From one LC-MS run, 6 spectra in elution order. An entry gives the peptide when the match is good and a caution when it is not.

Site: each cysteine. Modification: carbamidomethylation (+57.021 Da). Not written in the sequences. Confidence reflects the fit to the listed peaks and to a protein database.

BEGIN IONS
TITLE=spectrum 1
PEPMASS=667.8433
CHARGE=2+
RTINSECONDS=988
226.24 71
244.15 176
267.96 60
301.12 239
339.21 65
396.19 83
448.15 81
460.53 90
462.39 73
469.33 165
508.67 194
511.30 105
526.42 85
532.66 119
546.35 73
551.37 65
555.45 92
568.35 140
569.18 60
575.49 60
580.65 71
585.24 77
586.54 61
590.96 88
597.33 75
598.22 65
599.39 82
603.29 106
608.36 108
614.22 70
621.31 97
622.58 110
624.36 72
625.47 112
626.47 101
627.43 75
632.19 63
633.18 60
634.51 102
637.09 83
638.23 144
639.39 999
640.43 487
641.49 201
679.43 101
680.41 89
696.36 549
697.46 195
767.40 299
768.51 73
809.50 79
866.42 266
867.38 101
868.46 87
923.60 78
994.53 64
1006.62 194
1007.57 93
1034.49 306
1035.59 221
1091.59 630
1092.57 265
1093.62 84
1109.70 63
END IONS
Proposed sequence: GPAGERGAP[Oxidation]GPAGPK
Chance of being right: 0.90
Backbone bonds with an ion: 9 of 14
Observed mass: 1333.672 Da
Ions assigned: 244.15 [y2], 301.12 [y3], 469.33 [y5], 526.42 [y6], 639.39 [y7], 767.40 [y9], 923.60 [y10], 462.39 [y10^2], 1109.70 [y12], 555.45 [y12^2], 590.96 [y13^2], 568.35 [b6], 696.36 [b8], 809.50 [b9], 866.42 [b10], 1034.49 [b12], 1091.59 [b13], 621.31 [y7-H2O], 551.37 [b6-NH3], 608.36 [b7-NH3], 679.43 [b8-NH3], 597.33 [a7], 569.18 [b6 iso1], 640.43 [y7 iso1], 697.46 [b8 iso1], 768.51 [y9 iso1], 867.38 [b10 iso1], 1035.59 [b12 iso1]

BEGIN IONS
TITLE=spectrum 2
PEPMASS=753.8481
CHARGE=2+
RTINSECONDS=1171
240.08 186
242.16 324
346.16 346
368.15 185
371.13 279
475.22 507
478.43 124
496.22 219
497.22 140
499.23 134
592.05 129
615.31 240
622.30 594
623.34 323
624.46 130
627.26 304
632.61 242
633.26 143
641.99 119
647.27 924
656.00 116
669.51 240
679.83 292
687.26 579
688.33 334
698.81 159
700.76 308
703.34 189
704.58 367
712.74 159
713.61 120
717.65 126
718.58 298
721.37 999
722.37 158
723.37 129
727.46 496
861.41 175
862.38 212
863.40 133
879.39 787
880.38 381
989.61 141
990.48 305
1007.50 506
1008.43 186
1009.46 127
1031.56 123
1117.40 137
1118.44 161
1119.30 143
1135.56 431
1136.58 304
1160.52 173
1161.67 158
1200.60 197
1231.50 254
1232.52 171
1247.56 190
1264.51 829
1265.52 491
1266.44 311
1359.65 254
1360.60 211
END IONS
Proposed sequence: LQEQQQEM[Oxidation]EAQK selected as M+1
Chance of being right: 0.99
Backbone bonds with an ion: 9 of 11
Observed mass: 1505.682 Da (M+1 peak)
Ions assigned: 346.16 [y3], 475.22 [y4], 622.30 [y5], 879.39 [y7], 1007.50 [y8], 1135.56 [y9], 1264.51 [y10], 633.26 [y10^2], 242.16 [b2], 371.13 [b3], 499.23 [b4], 627.26 [b5], 1031.56 [b8], 1160.52 [b9], 1231.50 [b10], 1359.65 [b11], 862.38 [y7-NH3], 1118.44 [y9-NH3], 623.34 [y5 iso1], 863.40 [y7-NH3 iso1], 880.38 [y7 iso1], 1008.43 [y8 iso1], 1119.30 [y9-NH3 iso1], 1136.58 [y9 iso1], 1161.67 [b9 iso1], 1232.52 [b10 iso1], 1265.52 [y10 iso1], 1360.60 [b11 iso1]

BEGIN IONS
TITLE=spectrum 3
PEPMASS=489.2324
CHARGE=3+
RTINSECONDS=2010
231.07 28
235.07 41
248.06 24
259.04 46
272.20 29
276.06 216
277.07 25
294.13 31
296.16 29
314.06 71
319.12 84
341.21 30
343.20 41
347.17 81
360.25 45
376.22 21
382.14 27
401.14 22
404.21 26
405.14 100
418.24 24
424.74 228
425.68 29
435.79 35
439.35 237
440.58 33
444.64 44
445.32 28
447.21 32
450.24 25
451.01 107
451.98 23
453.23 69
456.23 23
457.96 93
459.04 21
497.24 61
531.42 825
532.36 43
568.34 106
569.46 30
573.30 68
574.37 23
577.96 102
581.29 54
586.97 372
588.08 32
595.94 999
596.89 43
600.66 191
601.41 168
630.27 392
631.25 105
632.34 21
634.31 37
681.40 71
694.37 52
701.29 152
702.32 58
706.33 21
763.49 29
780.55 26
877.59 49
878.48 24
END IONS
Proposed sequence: DCESPPVIAHGQR
Chance of being right: 0.99
Backbone bonds with an ion: 9 of 12
Observed mass: 1464.675 Da
Termini: one end was not made by the enzyme
Ions assigned: 360.25 [y3], 497.24 [y4], 568.34 [y5], 681.40 [y6], 341.21 [y6^2], 780.55 [y7], 877.59 [y8], 439.35 [y8^2], 531.42 [y10^2], 595.94 [y11^2], 451.01 [y12^3], 276.06 [b2], 405.14 [b3], 343.20 [y3-NH3], 586.97 [y11-H2O^2], 248.06 [a2], 569.46 [y5 iso1], 878.48 [y8 iso1]

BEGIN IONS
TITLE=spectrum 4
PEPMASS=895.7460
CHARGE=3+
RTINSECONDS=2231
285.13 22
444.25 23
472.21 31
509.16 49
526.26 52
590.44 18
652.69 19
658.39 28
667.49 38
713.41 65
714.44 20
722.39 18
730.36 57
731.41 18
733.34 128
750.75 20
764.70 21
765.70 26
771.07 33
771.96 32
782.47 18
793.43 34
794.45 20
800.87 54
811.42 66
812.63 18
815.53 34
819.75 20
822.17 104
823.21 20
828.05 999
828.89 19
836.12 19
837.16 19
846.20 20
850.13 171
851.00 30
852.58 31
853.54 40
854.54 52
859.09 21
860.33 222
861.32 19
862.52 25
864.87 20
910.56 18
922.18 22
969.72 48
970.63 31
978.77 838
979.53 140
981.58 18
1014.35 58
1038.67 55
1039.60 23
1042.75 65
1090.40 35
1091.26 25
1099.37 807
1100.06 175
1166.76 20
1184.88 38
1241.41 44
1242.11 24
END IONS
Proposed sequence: GFP[Oxidation]GNP[Oxidation]GAP[Oxidation]GSP[Oxidation]GPAGHQGAVGSP[Oxidation]GPAGPR
Chance of being right: 0.35
Observed mass: 2684.216 Da
Ions assigned: 667.49 [y7], 811.42 [y9], 1038.67 [y12], 850.13 [y19^2], 922.18 [y21^2], 978.77 [y22^2], 1042.75 [y24^2], 1099.37 [y25^2], 733.34 [y25^3], 1184.88 [y27^2], 1241.41 [y28^2], 828.05 [y28^3], 730.36 [b8], 713.41 [b8-NH3], 822.17 [y28-H2O^3 or y28-NH3^3], 714.44 [b8-NH3 iso1], 731.41 [b8 iso1], 1039.60 [y12 iso1]

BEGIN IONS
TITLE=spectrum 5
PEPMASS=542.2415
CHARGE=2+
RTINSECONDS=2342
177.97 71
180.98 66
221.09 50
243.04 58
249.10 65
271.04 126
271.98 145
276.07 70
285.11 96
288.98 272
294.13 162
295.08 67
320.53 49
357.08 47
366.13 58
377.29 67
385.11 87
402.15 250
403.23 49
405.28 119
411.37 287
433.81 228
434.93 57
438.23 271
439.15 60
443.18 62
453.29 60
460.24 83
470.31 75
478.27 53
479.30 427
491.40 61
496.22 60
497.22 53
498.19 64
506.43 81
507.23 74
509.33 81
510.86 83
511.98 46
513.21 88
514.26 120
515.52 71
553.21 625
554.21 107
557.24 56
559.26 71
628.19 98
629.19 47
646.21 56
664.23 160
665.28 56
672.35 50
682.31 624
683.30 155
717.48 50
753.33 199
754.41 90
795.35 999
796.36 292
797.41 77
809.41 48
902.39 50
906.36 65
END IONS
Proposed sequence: CQLEN[Deamidated]GSFK
Chance of being right: 0.99
Backbone bonds with an ion: 5 of 8
Observed mass: 1082.468 Da
Ions assigned: 294.13 [y2], 438.23 [y4], 553.21 [y5], 682.31 [y6], 795.35 [y7], 288.98 [b2], 402.15 [b3], 646.21 [b5], 276.07 [y2-H2O], 664.23 [y6-H2O], 906.36 [y8-NH3], 271.04 [b2-H2O], 271.98 [b2-NH3], 385.11 [b3-NH3], 513.21 [b4-H2O], 628.19 [b5-H2O], 403.23 [b3 iso1], 439.15 [y4 iso1], 554.21 [y5 iso1], 683.30 [y6 iso1], 796.36 [y7 iso1]

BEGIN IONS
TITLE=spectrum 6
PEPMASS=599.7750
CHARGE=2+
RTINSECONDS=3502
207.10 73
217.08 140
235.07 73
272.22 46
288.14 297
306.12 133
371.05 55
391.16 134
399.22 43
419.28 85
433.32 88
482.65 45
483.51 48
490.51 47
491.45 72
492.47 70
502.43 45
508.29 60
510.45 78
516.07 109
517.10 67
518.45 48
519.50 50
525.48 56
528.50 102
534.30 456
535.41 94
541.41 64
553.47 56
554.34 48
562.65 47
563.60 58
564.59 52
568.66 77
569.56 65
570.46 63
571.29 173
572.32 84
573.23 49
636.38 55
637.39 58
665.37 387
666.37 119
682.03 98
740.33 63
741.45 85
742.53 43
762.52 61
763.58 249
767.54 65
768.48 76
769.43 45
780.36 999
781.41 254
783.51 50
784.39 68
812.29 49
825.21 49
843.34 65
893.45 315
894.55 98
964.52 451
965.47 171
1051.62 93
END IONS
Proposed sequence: FSALDMTNN[Deamidated]GK
Chance of being right: 0.80
Also possible: FSALDMTN[Deamidated]NGK 0.15
These differ only in where the modification sits.
Observed mass: 1197.535 Da
Ions assigned, taking the likeliest candidate: 433.32 [y4], 534.30 [y5], 665.37 [y6], 780.36 [y7], 893.45 [y8], 964.52 [y9], 1051.62 [y10], 235.07 [b2], 306.12 [b3], 419.28 [b4], 217.08 [b2-H2O], 288.14 [b3-H2O], 207.10 [a2], 637.39 [a6], 391.16 [y7^2 or a4], 535.41 [y5 iso1], 666.37 [y6 iso1], 781.41 [y7 iso1], 894.55 [y8 iso1], 965.47 [y9 iso1]

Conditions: Proteins were subjected to digestion with trypsin. The fragmentation method was CID, and the measurements were made on LTQ Orbitrap Velos. Expect fragment mass errors of up to 0.5 m/z.